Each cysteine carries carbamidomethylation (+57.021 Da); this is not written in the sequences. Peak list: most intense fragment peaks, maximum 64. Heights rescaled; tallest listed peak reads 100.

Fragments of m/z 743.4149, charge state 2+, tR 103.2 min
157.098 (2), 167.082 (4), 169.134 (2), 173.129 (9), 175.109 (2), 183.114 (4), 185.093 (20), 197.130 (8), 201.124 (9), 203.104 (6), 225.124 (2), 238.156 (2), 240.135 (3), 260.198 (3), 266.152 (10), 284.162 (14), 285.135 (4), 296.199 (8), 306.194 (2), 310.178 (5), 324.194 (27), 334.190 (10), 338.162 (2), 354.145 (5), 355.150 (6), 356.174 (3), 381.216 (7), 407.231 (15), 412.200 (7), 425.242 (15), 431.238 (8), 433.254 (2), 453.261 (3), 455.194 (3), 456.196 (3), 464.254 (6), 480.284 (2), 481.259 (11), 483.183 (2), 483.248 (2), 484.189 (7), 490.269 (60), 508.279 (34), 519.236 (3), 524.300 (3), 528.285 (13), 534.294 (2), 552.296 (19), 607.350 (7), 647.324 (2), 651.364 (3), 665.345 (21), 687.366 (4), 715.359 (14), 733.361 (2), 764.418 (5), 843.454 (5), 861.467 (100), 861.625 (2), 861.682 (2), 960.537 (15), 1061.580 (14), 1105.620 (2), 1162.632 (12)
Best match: (pyro)-QIVTTVPVHFAYK, probability 0.99
Modified residues: cyclisation to pyroglutamate on the N-terminus
Formula: C72H108N16O18
Calculated monoisotopic mass: 1484.8028 Da
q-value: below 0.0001
Ions assigned: y2 = 310.178 | y3 = 381.216 | y4 = 528.285 | y5 = 665.345 | y6 = 764.418 | y7 = 861.467 | y7^2 = 431.238 | y8 = 960.537 | y9 = 1061.580 | y10 = 1162.632 | b2 = 225.124 | b3 = 324.194 | b4 = 425.242 | b10 = 1105.620 | b4-H2O = 407.231 | b5-H2O = 508.279 | b6-H2O = 607.350 | a2 = 197.130 | a3 = 296.199 | int. VT-CO = 173.129 | int. TT-CO = 175.109 | int. VT-H2O = 183.114 | int. TT-H2O = 185.093 | int. VT = 201.124 | int. TT = 203.104 | int. HF = 285.135 | int. PVH = 334.190 | int. HFA = 356.174 | int. PVHF = 481.259 | int. HFAY = 519.236 | int. PVHFA = 552.296 | int. PVHFAY = 715.359

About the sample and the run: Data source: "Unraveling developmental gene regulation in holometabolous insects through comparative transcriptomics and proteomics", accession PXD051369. The biological material was derived from Bombyx mori. Recorded for this sample: material: whole animal; time: egg, freshly laid (white); stage: egg. Digestion protease: trypsin. Instrument and fragmentation method: Orbitrap Exploris 480, HCD.